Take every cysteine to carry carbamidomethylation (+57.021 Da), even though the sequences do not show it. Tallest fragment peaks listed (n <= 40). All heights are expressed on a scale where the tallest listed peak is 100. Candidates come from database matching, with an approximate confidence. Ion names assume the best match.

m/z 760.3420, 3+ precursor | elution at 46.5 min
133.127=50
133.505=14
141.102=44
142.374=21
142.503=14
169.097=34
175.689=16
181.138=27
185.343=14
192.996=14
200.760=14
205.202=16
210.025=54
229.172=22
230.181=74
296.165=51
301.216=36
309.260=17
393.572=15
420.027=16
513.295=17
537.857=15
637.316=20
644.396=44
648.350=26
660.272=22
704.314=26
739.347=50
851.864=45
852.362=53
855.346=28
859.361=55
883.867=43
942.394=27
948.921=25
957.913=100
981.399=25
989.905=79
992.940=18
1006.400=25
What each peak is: 181.138 -> y1 +R(+6.02), 296.165 -> y2 +D, 859.361 -> y8, 1006.400 -> y9 +M(+15.99), 855.346 -> y18++, 883.867 -> y19++ +G, 989.905 -> y21++ +PD, 660.272 -> y21+++, 704.314 -> y22+++ +K(+4.03), 169.097 -> b2 +AP, 301.216 -> b3 +K(+4.03), 513.295 -> b5 +PD, 637.316 -> b15++, 739.347 -> b17++ +M(+15.99)G, 942.394 -> y9-CH4SO, 851.864 -> y19-CH4SO++, 981.399 -> y21-NH3++, 141.102 -> a2, 230.181 -> int. PK(+4.03), 852.362 -> y19-CH4SO++ isotope
Top candidate: APK(+4.03)PDGPGGGPGGSHM(+15.99)GGNYGDDR(+6.02) (probable, 90%)
Elemental formula: C86[13C]6H133[2H]4N31O35S
Error: -1.1 ppm
Bond coverage: 9 of 23
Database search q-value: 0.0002
From protein: RNA-binding protein FUS (FUS, P35637)
Position in protein: 449-472
Measured neutral mass: 2278.004 Da
Order not fixed by the main ion series: A1-P2, P4-D5, P7-H15, G18-D22

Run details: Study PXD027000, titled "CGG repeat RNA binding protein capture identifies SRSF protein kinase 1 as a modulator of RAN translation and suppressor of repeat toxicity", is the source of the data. The biological source of the sample is Homo sapiens. Sample conditions: strain: HEK293T; material: cells; extract: FLAG pull-down of PP7-tagged RNA. Proteolysis was carried out with trypsin. Spectra were acquired by HCD fragmentation; the instrument was Orbitrap Fusion.